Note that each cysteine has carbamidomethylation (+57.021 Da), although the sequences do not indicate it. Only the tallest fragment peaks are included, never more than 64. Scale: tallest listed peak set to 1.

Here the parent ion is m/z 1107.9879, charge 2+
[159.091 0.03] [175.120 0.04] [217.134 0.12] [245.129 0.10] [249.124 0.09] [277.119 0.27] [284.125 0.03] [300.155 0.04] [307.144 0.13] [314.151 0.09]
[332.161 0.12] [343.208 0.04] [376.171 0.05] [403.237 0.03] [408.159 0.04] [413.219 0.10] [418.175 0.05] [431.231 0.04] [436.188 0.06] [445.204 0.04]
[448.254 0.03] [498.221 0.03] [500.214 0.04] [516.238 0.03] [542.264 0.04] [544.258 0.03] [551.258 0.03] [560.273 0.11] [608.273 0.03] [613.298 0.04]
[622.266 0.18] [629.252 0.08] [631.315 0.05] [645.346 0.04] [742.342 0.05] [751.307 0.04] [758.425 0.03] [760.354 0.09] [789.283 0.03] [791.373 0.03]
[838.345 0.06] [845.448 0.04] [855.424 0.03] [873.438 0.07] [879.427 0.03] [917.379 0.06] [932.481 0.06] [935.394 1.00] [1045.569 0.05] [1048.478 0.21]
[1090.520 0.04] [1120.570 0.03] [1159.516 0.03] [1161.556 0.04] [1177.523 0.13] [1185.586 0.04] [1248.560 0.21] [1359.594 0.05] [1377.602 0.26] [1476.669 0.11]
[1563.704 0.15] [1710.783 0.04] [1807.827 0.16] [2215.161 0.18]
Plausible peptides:
* FEMPFSVEAEIPSEWECK - 99%
Modifications: only the fixed ones
Monoisotopic mass: 2213.9649 Da
Mass error: -1.7 ppm
Share of listed intensity explained: 73%
Backbone bonds with an ion: 15 of 17
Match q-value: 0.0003
Protein match: RNA polymerase-binding protein RbpA (rbpA1, A0ABY3YSM1)
Marked peaks:
307.14 y2
436.19 y3
622.27 y4
751.31 y5
838.35 y6
935.39 y7
1048.48 y8
1177.52 y9
1248.56 y10
1377.60 y11
1476.67 y12
1563.70 y13
1710.78 y14
1807.83 y15
277.12 b2
408.16 b3
418.18 y3-H2O
917.38 y7-H2O
1159.52 y9-H2O
1359.59 y11-H2O
249.12 a2
217.13 int. PF-CO
245.13 int. PF
300.16 int. VEA
314.15 int. PFS-H2O
332.16 int. PFS
376.17 int. MPF
431.23 int. PFSV
500.21 int. PSEW
560.27 int. PFSVE
631.32 int. PFSVEA
159.09 W immonium

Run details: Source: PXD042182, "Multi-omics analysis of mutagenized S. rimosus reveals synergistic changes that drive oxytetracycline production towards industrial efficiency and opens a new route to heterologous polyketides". The biological material was derived from Streptomyces rimosus subsp. rimosus. Experimental condition: material: cells. For digestion, trypsin was used. Instrument: Q Exactive HF. Fragment m/z values are singly charged equivalents where a charge could be assigned, and as recorded otherwise.